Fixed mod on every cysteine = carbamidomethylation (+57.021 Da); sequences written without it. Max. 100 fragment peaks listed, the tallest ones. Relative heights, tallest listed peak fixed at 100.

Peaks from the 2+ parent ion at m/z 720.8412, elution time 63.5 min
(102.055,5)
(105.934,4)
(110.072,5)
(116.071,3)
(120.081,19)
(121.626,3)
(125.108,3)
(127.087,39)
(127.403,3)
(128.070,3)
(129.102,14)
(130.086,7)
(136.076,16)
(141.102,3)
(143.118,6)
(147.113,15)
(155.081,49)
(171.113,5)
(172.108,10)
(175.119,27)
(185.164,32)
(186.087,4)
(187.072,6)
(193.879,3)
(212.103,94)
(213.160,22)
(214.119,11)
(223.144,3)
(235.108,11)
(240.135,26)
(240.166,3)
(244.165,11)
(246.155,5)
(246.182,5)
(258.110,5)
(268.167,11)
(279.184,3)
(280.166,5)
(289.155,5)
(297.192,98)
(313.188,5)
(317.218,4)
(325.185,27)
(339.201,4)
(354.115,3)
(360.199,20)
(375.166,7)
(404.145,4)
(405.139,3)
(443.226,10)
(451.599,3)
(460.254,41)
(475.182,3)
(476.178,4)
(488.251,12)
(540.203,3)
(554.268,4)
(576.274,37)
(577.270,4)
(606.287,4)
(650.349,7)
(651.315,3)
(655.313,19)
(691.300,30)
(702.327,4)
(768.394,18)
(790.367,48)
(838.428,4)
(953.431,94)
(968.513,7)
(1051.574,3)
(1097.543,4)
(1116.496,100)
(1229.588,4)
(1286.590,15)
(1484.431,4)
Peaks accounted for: y(1) +R 175.119, y(3) +GQ 360.199, y(5) +SE 576.274, y(6) +D 691.300, y(7) +V 790.367, y(8) +Y 953.431, y(9) +Y 1116.496, y(10) +L 1229.588, y(11) +G 1286.590, b(2) +GP 155.081, b(3) +G 212.103, b(4) +L 325.185, b(5) +Y 488.251, b(6) +Y 651.315, y(10)-H2O^2+ 606.287, a(2) 127.087, a(4) 297.192, a(5) 460.254, internal GL-CO 143.118, internal GL 171.113, internal GQ 186.087, internal EG 187.072, internal PGL 268.167, imm. E 102.055, imm. Y 136.076
Peptide call: GPGLYYVDSEGQR
Reliability: 0.99
Competing matches: none
Modifications: none | Chemical formula: C63H93N17O22 | Mass error: -0.2 ppm | Bond coverage: 9 of 12

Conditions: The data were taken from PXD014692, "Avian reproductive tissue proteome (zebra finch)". The biological source of the sample is Taeniopygia guttata. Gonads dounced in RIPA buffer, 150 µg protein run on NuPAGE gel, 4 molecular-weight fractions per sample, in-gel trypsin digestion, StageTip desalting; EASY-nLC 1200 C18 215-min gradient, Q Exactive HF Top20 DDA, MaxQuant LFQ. The sample: run type: fraction series; extract: RIPA buffer protein extract, SDS-PAGE in-gel tryptic digest. Proteins were digested with trypsin. Dissociation method: HCD.